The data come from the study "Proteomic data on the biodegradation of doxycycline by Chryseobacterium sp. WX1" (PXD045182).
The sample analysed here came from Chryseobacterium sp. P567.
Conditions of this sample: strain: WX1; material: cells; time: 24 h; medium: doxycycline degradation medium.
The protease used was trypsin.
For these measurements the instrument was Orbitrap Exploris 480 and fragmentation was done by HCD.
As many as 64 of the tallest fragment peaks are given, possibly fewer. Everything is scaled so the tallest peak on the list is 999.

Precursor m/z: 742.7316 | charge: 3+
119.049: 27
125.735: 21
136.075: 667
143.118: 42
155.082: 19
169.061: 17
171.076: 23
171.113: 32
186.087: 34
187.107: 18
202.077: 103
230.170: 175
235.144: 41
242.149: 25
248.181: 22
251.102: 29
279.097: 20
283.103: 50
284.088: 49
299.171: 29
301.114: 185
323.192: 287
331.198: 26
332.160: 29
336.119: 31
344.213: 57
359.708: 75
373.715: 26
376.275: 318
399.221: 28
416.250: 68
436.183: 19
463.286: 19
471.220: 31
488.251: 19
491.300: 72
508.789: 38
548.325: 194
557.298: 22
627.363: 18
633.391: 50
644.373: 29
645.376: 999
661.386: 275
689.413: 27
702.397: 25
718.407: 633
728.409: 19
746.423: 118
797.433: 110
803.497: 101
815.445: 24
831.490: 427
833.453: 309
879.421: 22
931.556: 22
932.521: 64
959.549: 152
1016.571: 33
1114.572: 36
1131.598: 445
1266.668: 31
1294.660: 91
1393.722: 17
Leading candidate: (tmt)-NFGLGIQGDYVSTPGDK(tmt) (confident, 99%)
Modified residues: a TMT 6/10/11-plex tag on the N-terminus and a TMT 6/10/11-plex tag on K17
Theoretical neutral mass: 2225.1734 Da
Matched intensity: 87%
Bond coverage: 14 of 16
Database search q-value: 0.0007
Measured neutral mass: 2225.173 Da
Interpreted peaks: 376.275 is y1, 491.300 is y2, 548.325 is y3, 645.376 is y4, 323.192 is y4 2+, 746.423 is y5, 373.715 is y5 2+, 833.453 is y6, 932.521 is y7, 344.213 is b1, 661.386 is b4, 718.407 is b5, 831.490 is b6, 959.549 is b7, 1016.571 is b8, 1131.598 is b9, 1294.660 is b10, 1393.722 is b11, 627.363 is y4-H2O, 728.409 is y5-H2O, 815.445 is y6-H2O, 1114.572 is b9-NH3, 463.286 is a2, 633.391 is a4, 803.497 is a6, 931.556 is a7, 1266.668 is a10, 143.118 is int. GL-CO, 155.082 is int. PG, 171.113 is int. GL, 186.087 is int. QG, 187.107 is int. VS, 242.149 is int. IQ, 251.102 is int. DY-CO, 279.097 is int. DY, 299.171 is int. GIQ, 301.114 is int. QGD, 336.119 is int. GDY, 136.075 is imm Y, 230.170 is cleaved tag